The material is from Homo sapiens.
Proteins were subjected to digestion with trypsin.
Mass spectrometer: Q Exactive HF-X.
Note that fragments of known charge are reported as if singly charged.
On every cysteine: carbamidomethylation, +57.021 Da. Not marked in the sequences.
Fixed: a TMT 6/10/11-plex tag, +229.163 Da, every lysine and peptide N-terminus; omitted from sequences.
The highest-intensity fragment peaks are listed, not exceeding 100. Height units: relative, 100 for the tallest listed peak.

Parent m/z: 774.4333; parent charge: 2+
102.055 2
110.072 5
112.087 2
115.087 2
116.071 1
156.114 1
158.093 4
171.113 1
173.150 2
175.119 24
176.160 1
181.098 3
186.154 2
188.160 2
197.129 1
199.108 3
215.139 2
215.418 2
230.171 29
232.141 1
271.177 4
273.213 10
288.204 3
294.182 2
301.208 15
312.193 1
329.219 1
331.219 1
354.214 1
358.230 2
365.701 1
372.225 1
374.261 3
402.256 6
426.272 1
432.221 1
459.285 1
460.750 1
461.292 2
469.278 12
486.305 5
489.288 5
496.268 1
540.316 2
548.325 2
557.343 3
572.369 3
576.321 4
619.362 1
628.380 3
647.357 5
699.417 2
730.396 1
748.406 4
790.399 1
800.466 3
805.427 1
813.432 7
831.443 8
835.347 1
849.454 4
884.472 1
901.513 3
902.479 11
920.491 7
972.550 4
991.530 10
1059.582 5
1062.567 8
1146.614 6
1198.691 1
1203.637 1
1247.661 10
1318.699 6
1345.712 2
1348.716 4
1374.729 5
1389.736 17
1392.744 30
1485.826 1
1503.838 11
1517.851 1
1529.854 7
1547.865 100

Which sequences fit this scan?
ATSSATTAAAPTLR (prob. 99%)

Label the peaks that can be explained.
1547.865 prec, 230.171 tag ion, 175.119 y1, 301.208 b1, 469.278 y4-NH3, 902.479 b8-H2O, 273.213 a1, 991.530 b9, 1247.661 y13, 831.443 b7-H2O, 1062.567 b10, 920.491 b8, 1146.614 y12, 402.256 b2, 486.305 y4, 1059.582 y11, 647.357 b5, 489.288 b3, 576.321 b4, 849.454 b7, 271.177 y2-NH3, 748.406 b6, 972.550 y10, 158.093 y1-NH3, 800.466 y8, 181.098 int PT-H2O, 199.108 int PT, 288.204 y2, 901.513 y9, 557.343 y5, 374.261 a2, 628.380 y6, 294.182 int PTL-H2O, 699.417 y7, 215.139 int TL, 112.087 immonium R-NH3, 540.316 y5-NH3, 548.325 a4, 461.292 a3, 372.225 y3-NH3, 171.113 int PT-CO, 619.362 a5, 730.396 b6-H2O, 197.129 int TL-H2O, 312.193 int PTL

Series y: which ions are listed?
y1, y2, y4, y5, y6, y7, y8, y9, y10, y11, y12 and y13.

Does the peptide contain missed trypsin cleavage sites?
Zero missed sites.